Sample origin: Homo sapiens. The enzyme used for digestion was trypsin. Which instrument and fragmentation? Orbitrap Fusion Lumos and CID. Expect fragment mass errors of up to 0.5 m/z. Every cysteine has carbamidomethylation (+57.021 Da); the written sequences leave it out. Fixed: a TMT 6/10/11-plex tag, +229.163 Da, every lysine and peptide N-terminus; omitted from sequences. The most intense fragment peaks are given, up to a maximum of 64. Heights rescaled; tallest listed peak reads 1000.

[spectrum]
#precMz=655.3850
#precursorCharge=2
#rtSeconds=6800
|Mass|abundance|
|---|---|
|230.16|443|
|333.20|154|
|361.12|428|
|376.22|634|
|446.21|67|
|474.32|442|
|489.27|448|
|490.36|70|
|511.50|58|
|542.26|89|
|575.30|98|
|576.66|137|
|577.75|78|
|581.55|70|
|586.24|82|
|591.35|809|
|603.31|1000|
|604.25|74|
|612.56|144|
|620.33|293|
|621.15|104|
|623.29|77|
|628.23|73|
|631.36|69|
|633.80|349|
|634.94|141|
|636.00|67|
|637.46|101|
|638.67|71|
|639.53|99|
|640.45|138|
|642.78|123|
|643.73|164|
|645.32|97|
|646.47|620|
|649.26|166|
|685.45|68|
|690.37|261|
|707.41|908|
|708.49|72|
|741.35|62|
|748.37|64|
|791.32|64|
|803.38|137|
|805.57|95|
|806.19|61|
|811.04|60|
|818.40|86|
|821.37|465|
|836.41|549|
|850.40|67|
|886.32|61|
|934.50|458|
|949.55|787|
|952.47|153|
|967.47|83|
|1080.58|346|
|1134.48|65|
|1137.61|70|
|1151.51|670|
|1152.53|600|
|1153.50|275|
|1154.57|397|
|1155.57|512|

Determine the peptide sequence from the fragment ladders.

The 2+ precursor at m/z 655.3850 corresponds to a neutral mass of 1308.755 Da.

y ions read from the C-terminal end; the starting point is water plus a proton (19.018):
y1 376.22: +357.20 = K(+229.16)
y2 489.27: +113.05 = L/I
y4 707.41: +218.14 = a gap (could be A + F, or A + M(+15.99), or M + S, in either order)
y5 836.41: +129.00 = E
y6 949.55: +113.14 = L/I
Intact peptide (MH+) less the final y ion: 360.21 = M with the terminal +229.16

b ions read from the N-terminal end; the starting point is a proton (1.007):
b1 361.12: +360.11 = M with the terminal +229.16
b2 474.32: +113.20 = L/I
b3 603.31: +128.99 = E
b5 821.37: +218.06 = a gap (could be A + F, or A + M(+15.99), or M + S, in either order)
b6 934.50: +113.13 = L/I
Last b ion to MH+ minus water: 357.25 = K(+229.16)

These singly charged ions give only part of the sequence: MLE(218.06 Da)LK. L = Leu or Ile.

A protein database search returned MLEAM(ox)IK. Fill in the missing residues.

Gap 218.06 -> AM(ox) (218.073)
Total: 1308.755 Da calculated, 1308.755 Da from the precursor.

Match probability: 99%
Ion assignments: 603.31 [b3]; 707.41 [y4]; 949.55 [y6]; 376.22 [y1]; 646.47 [precursor-H2O++]; 836.41 [y5]; 821.37 [b5]; 934.50 [b6]; 489.27 [y2]; 474.32 [b2]; 361.12 [b1]; 690.37 [y4-NH3]; 333.20 [a1]; 803.38 [b5-H2O]; 575.30 [a3]; 818.40 [y5-H2O]; 586.24 [b3-NH3]; 604.25 [b3 isotope]; 708.49 [y4 isotope]; 490.36 [y2 isotope]; 446.21 [a2]